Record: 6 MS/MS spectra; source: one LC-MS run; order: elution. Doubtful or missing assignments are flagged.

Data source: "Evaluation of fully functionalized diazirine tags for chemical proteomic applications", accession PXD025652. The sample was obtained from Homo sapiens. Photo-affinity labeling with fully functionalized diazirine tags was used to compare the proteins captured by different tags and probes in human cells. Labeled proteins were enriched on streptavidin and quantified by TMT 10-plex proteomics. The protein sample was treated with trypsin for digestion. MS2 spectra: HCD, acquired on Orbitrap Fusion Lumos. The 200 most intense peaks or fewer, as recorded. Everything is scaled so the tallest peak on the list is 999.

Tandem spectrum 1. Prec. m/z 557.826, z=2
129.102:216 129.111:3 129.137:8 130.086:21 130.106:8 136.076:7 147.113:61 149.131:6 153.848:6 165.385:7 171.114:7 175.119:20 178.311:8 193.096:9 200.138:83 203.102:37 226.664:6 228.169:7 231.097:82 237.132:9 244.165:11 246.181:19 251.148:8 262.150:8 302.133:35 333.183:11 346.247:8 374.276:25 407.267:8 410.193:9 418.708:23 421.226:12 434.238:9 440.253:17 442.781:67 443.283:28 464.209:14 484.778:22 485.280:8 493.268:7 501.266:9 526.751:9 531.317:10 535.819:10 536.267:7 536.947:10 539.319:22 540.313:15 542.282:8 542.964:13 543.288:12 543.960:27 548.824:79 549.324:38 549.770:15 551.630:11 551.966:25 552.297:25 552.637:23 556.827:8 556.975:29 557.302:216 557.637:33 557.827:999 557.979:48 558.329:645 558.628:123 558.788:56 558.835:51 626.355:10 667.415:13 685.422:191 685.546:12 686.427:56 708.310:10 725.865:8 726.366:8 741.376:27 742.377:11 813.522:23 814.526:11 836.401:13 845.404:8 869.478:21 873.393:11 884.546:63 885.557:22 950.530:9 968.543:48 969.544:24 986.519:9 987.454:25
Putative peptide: TEAKPVDKVK [very strong, 99%]
Bonds covered: 7 of 9; Observed mass: 1113.637 Da; Cleavage: one end was not made by the enzyme
Annotated peaks: y1-H2O 129.102; y1-NH3 130.086; y1 147.113; internal AK 200.138; a2 203.102; y2-H2O 228.169; b2 231.097; y2 246.181; b3 302.133; y3 374.276; y7^2 407.267; internal KPVD 440.253; y8^2 442.781; y8^2 isotope 443.283; b9^2 484.778; b9^2 isotope 485.280; internal PVDKV 539.319; parent-H2O^2 548.824; parent-H2O^2 isotope 549.324; parent^2 557.827; parent^2 isotope 558.329; parent^2 2nd isotope 558.835; b6 626.355; y6-H2O 667.415; y6 685.422; y6 isotope 686.427; b7 741.376; b7 isotope 742.377; y7 813.522; y7 isotope 814.526; b8 869.478; y8 884.546; y8 isotope 885.557; b9-H2O 950.530; b9 968.543; b9 isotope 969.544

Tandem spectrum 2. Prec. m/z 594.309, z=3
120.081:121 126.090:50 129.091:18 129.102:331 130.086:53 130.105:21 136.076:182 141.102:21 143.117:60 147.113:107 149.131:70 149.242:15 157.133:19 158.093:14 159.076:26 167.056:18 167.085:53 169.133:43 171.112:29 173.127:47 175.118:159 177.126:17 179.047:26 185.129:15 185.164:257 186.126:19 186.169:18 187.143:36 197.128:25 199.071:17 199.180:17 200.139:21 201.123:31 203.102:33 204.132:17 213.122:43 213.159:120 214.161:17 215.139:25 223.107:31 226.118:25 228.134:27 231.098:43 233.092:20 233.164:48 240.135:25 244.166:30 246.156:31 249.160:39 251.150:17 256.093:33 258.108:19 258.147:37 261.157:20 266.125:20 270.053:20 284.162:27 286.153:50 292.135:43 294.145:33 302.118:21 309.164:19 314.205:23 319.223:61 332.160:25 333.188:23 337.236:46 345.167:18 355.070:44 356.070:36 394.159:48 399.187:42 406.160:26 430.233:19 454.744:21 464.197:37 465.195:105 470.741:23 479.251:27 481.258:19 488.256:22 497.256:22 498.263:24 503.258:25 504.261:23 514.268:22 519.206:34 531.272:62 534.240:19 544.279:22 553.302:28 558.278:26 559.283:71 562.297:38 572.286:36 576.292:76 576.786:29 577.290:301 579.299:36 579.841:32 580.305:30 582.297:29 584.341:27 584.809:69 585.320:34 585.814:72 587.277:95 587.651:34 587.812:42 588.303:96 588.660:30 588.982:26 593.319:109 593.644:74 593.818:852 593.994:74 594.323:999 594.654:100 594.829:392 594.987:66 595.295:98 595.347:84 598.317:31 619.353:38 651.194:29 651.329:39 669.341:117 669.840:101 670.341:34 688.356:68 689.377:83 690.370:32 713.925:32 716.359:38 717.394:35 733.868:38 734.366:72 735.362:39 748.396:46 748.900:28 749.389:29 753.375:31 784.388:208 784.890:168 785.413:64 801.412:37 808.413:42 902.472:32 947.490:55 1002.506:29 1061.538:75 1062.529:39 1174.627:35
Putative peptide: VITEYLNAQESAKSAR picked at isotope +1 [very strong, 99%]
Bonds covered: 11 of 15; Observed mass: 1779.905 Da (M+1 peak)
Annotated peaks: Y immonium 136.076; y1-NH3 158.093; y1 175.118; a2 185.164; a2 isotope 186.169; b2 213.159; b2 isotope 214.161; y2 246.156; y5-NH3^2 258.147; b3 314.205; y3 333.188; internal TEY 394.159; y10^2 531.272; y11-NH3^2 579.299; y11^2 587.812; parent-NH3^3 588.303; y6 619.353; y12^2 669.341; y12^2 isotope 669.840; y12^2 2nd isotope 670.341; y13^2 733.868; y13^2 isotope 734.366; y7 748.396; y14^2 784.388; y14^2 isotope 784.890; y9 947.490; y10 1061.538; y11 1174.627

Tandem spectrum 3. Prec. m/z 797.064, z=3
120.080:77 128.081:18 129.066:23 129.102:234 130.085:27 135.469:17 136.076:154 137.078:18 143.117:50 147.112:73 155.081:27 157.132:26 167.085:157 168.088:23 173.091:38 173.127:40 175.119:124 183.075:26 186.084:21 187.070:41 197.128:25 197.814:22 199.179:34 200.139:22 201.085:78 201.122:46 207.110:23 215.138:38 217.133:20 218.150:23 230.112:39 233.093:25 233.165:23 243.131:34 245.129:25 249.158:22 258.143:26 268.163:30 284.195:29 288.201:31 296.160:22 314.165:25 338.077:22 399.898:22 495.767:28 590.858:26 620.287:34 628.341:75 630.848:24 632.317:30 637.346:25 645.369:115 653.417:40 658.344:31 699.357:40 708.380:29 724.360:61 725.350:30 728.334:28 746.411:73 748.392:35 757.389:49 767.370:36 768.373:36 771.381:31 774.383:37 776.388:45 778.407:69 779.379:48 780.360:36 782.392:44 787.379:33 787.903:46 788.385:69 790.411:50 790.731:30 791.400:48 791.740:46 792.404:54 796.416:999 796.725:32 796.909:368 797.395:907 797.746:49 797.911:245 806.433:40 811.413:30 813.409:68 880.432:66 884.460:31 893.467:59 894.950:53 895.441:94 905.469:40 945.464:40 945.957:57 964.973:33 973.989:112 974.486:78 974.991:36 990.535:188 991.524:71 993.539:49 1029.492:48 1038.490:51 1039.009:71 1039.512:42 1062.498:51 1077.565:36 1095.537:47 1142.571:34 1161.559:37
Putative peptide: EAIEGTYIDKKC[Trioxidation]PFTGNVSIR [strong, 85%]
Bonds covered: 13 of 20; Observed mass: 2388.170 Da
Annotated peaks: F immonium 120.080; Y immonium 136.076; Y immonium isotope 137.078; a2 173.091; y1 175.119; b2-H2O 183.075; b2 201.085; y2 288.201; b3-H2O 296.160; b3 314.165; y9^2 495.767; y6-NH3 628.341; y6 645.369; y12^2 699.357; y7 746.411; parent-NH3^3 791.400; parent-NH3^3 isotope 791.740; y14^2 813.409; y8 893.467; y15^2 894.950; y16^2 945.464; y16^2 isotope 945.957; y17-H2O^2 964.973; y17^2 973.989; y17^2 isotope 974.486; y17^2 2nd isotope 974.991; y9 990.535; y18-H2O^2 1029.492; y18^2 1038.490

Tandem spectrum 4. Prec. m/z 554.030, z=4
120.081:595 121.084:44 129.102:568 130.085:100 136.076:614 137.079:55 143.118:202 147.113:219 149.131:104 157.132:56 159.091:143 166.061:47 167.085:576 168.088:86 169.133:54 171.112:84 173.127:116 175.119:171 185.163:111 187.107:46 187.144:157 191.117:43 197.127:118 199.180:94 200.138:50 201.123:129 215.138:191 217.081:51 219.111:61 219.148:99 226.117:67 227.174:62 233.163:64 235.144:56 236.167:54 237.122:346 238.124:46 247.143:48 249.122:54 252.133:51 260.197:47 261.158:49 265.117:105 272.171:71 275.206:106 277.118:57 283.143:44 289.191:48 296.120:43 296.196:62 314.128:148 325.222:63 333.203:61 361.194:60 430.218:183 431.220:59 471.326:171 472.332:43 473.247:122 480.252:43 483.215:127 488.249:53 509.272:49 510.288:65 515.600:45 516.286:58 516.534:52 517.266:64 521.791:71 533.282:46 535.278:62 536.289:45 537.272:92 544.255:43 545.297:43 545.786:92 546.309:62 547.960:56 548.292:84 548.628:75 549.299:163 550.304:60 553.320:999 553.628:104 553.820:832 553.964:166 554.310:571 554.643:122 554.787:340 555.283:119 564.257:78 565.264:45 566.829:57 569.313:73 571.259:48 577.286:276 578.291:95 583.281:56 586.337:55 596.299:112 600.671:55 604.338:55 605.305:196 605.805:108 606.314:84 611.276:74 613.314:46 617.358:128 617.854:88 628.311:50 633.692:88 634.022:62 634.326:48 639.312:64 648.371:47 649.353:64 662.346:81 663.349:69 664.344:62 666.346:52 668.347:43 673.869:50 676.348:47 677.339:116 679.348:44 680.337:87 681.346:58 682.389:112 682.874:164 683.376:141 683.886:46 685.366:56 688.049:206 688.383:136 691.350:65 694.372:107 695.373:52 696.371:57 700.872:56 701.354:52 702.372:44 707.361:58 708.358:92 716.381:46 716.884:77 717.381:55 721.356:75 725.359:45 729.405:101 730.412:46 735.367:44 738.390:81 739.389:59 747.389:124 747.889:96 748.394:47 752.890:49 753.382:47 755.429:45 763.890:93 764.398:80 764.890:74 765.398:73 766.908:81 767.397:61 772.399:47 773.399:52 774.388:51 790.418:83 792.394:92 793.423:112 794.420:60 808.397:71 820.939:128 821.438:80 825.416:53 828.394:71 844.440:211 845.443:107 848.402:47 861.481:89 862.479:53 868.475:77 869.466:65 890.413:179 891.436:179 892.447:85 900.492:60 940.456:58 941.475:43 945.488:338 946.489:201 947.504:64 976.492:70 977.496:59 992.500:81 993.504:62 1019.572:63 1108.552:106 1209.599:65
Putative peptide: ESVNAAFEMTLTEGSKLEKK picked at isotope +1 [weak, 55%]; or ESVN[Deamidated]AAFEMTLTEGSKLEKK [very weak, 35%]
Observed mass: 2212.091 Da (M+1 peak)
Annotated peaks (best match): F immonium 120.081; F immonium isotope 121.084; y1-H2O 129.102; y1-NH3 130.085; y1 147.113; b2 217.081; y2 275.206; b5-H2O 483.215; y9^2 510.288; y10^2 566.829; y11^2 617.358; y11^2 isotope 617.854; y12-H2O^2 673.869; y12^2 682.874; y12^2 isotope 683.376; y13-H2O^2 738.390; y13^2 747.389; y13^2 isotope 747.889; y13^2 2nd isotope 748.394; y14^2 820.939; y14^2 isotope 821.438; b16^2 848.402; y9 1019.572

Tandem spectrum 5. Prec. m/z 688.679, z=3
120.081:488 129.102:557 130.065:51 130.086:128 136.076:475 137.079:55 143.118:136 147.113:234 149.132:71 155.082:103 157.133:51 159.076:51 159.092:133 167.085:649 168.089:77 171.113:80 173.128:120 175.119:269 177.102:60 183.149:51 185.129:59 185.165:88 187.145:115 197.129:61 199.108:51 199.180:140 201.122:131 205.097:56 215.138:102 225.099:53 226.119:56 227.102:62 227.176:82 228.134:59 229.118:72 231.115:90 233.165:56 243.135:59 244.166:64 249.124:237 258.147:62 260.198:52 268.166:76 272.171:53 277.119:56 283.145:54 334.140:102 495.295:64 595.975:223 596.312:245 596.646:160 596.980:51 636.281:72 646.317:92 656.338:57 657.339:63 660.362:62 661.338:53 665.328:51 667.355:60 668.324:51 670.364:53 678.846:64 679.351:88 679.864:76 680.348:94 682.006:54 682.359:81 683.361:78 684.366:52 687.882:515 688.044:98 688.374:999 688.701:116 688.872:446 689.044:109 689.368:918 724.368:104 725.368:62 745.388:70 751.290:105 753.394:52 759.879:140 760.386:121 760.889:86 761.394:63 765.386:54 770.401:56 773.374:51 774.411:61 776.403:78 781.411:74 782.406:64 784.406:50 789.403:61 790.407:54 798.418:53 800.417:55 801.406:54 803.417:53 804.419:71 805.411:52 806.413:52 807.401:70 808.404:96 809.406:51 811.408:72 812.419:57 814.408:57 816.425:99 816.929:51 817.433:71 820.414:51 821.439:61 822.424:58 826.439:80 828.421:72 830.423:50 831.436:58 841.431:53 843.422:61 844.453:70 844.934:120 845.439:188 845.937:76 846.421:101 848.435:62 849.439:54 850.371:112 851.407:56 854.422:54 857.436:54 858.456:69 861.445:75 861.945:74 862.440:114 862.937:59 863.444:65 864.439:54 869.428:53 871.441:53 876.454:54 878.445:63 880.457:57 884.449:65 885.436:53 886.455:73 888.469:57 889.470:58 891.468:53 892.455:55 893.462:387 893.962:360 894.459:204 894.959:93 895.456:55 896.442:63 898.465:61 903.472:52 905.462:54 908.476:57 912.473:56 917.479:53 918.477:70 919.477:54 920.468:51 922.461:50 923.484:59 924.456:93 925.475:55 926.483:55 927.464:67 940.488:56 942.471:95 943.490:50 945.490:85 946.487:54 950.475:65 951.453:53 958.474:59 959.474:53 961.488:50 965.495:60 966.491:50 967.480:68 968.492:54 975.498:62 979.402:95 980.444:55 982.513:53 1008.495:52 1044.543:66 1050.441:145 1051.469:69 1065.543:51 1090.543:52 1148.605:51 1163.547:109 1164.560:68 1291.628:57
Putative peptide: EFPGLAGVKIAEVDC[Carbamidomethyl]TAER picked at isotope +2 [very strong, 99%]
Bonds covered: 13 of 18; Observed mass: 2063.015 Da (M+2 peak)
Annotated peaks: F immonium 120.081; y1 175.119; internal AGV 228.134; a2 249.124; internal PGL 268.166; b2 277.119; internal PGLAGV 495.295; y17^3 595.975; y17^3 isotope 596.312; y17^3 2nd isotope 596.646; y17^3 3rd isotope 596.980; y5 636.281; y11^2 646.317; parent-H2O^3 682.006; y13^2 724.368; y6 751.290; b8-H2O 753.394; y14^2 759.879; y14^2 isotope 760.386; y14^2 2nd isotope 760.889; y14^2 3rd isotope 761.394; y15^2 816.425; y15^2 isotope 816.929; y15^2 2nd isotope 817.433; y16^2 844.934; y16^2 isotope 845.439; y16^2 2nd isotope 845.937; y7 850.371; b17-NH3^2 871.441; y17-H2O^2 884.449; y17^2 893.462; y17^2 isotope 893.962; y17^2 2nd isotope 894.459; y17^2 3rd isotope 894.959; y18-NH3^2 958.474; y8 979.402; y9 1050.441; y10 1163.547; y10 isotope 1164.560; y11 1291.628

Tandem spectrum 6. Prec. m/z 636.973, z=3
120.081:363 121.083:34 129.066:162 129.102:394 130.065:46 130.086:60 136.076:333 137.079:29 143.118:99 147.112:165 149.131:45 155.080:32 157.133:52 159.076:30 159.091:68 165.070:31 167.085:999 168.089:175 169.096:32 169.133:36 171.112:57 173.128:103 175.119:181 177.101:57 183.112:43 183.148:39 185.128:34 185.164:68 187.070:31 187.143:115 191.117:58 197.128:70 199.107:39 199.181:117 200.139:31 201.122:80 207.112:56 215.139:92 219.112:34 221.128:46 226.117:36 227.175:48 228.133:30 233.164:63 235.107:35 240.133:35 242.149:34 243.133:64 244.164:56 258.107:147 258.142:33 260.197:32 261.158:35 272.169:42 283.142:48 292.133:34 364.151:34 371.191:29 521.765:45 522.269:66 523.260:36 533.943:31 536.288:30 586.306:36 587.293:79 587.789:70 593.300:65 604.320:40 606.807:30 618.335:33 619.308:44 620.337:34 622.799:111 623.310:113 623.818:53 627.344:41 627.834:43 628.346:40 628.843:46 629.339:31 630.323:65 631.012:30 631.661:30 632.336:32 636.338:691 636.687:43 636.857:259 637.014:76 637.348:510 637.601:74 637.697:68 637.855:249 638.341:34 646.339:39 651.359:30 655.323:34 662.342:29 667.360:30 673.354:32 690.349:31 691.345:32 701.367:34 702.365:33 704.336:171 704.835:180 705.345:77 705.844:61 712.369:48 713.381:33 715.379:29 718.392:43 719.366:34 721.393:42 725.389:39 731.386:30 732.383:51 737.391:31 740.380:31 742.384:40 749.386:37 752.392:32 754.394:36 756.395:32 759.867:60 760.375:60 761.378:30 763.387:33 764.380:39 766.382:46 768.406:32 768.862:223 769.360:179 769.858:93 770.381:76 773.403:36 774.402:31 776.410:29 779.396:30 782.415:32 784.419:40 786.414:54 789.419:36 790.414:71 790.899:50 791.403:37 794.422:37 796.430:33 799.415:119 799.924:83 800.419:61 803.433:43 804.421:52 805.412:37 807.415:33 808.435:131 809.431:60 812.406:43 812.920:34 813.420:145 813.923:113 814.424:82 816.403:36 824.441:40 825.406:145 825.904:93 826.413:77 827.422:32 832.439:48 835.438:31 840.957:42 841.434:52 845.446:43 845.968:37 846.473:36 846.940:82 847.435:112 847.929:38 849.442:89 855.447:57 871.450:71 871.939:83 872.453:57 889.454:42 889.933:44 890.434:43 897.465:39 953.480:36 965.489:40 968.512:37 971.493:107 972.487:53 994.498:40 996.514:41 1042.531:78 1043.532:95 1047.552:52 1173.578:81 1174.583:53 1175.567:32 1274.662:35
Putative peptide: GAEIEYAMAYSKAAFER picked at isotope +2 [very strong, 99%]
Bonds covered: 14 of 16; Observed mass: 1907.897 Da (M+2 peak)
Annotated peaks: F immonium 120.081; F immonium isotope 121.083; b2 129.066; Y immonium 136.076; Y immonium isotope 137.079; y1 175.119; y3^2 226.117; b3 258.107; internal EYA 364.151; b4 371.191; y9^2 521.765; y4 522.269; y10^2 587.293; y10^2 isotope 587.789; y5 593.300; y11^2 622.799; y12^2 704.336; y12^2 isotope 704.835; y6 721.393; y13-H2O^2 759.867; y13-H2O^2 isotope 760.375; y13^2 768.862; y13^2 isotope 769.360; y13^2 2nd isotope 769.858; y7-H2O 790.414; y7 808.435; y14-H2O^2 816.403; y14^2 825.406; y14^2 isotope 825.904; y14^2 2nd isotope 826.413; y15^2 889.933; y15^2 isotope 890.434; y8-H2O 953.480; y8 971.493; y9 1042.531; y9 isotope 1043.532; y10 1173.578; y10 isotope 1174.583